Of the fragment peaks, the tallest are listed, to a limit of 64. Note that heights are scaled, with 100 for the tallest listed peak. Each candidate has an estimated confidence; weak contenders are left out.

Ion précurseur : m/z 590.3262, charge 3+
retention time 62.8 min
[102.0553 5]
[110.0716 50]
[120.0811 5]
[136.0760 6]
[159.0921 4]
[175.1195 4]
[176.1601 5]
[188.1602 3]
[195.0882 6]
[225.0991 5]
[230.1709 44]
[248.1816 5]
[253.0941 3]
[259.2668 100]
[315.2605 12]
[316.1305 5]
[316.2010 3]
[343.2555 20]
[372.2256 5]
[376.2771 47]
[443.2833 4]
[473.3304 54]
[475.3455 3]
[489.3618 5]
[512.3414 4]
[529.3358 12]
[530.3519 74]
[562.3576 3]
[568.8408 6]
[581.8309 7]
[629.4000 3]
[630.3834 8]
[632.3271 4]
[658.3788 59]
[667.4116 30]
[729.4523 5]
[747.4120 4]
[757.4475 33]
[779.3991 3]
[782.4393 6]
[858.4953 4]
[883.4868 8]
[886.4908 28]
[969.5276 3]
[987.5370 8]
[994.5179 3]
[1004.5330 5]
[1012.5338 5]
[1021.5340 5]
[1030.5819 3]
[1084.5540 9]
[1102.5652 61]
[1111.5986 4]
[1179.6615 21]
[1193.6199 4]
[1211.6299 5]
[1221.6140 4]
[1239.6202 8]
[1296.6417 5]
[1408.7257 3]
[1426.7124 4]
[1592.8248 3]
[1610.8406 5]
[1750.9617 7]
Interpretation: [TMT6plex]-IWEVETDHGPK[TMT6plex] 0.99
PTMs: a TMT 6/10/11-plex tag on the N-terminus and a TMT 6/10/11-plex tag on K11
Calculated monoisotopic mass: 1767.9561 Da
Precursor error: +0.4 ppm
Bonds covered: 10 of 10
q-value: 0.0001
Taxon: Bacillus subtilis
Stretches of unproven order: none
Peak annotations: [(102.06, "immonium E"), (110.07, "immonium H"), (159.09, "immonium W"), (195.09, "internal HG"), (225.10, "internal DH-CO"), (230.17, "tag ion"), (253.09, "internal DH"), (315.26, "a1"), (316.13, "internal WE"), (343.26, "b1"), (376.28, "y1"), (473.33, "y2"), (512.34, "y3-H2O"), (529.34, "b2"), (530.35, "y3"), (630.38, "a3"), (658.38, "b3"), (667.41, "y4"), (729.45, "a4"), (757.45, "b4"), (782.44, "y5"), (858.50, "a5"), (883.49, "y6"), (886.49, "b5"), (969.53, "b6-H2O"), (987.54, "b6"), (994.52, "y7-H2O"), (1012.53, "y7"), (1084.55, "b7-H2O"), (1102.57, "b7"), (1111.60, "y8"), (1211.63, "a8"), (1221.61, "b8-H2O"), (1239.62, "b8"), (1296.64, "b9"), (1426.71, "y10")]

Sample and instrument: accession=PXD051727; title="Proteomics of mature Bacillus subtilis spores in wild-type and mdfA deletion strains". Organism(s): Bacillus subtilis PY79. Cleavage enzyme: trypsin. Spectra from Orbitrap Fusion.